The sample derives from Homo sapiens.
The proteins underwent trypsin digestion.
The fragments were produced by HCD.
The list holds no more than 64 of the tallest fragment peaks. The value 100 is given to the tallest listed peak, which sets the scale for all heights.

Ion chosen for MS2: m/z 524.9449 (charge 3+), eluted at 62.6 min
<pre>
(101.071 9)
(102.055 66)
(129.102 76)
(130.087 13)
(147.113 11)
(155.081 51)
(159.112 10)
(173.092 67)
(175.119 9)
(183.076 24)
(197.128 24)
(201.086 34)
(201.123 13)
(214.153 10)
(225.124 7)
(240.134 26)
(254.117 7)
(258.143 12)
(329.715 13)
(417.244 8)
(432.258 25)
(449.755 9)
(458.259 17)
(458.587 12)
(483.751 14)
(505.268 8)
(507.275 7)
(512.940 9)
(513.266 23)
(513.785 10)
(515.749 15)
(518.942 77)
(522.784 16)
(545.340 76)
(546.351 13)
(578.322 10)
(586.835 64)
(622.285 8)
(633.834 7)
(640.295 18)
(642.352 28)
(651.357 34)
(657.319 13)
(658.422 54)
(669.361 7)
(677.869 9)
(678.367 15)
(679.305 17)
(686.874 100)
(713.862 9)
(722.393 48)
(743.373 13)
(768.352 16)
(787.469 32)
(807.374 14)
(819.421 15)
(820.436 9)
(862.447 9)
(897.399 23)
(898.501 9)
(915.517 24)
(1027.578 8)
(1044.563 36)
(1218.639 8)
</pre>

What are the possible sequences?
EAAEKEQELLREK (confidence 85%); alternatively EAAEKEQELLRQ[Deamidated]K (confidence 5%)

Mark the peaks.
imm Q: 101.071
a1: 102.055
y1-H2O: 129.102
y1-NH3: 130.087
y1: 147.113
a2: 173.092
b2-H2O: 183.076
b2: 201.086
b3-H2O: 254.117
y2-H2O: 258.143
y5++: 329.715
y3: 432.258
y7-NH3++: 449.755
y8-H2O++: 513.785
precursor-H2O+++: 518.942
y8++: 522.784
y4: 545.340
y9-NH3++: 578.322
y9++: 586.835
b6-H2O: 640.295
y10-H2O++: 642.352
y10++: 651.357
y5: 658.422
y11-H2O++: 677.869
y11-NH3++: 678.367
y11++: 686.874
b12++: 713.862
y12++: 722.393
b7-H2O: 768.352
y6: 787.469
b8-H2O: 897.399
y7-NH3: 898.501
y7: 915.517
y8: 1044.563

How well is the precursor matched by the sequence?
Calculated m/z: 524.9458; error: -1.7 ppm.

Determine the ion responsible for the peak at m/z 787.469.
The peak at m/z 787.469 is y6: the last 6 residues (ELLREK), charge 1+.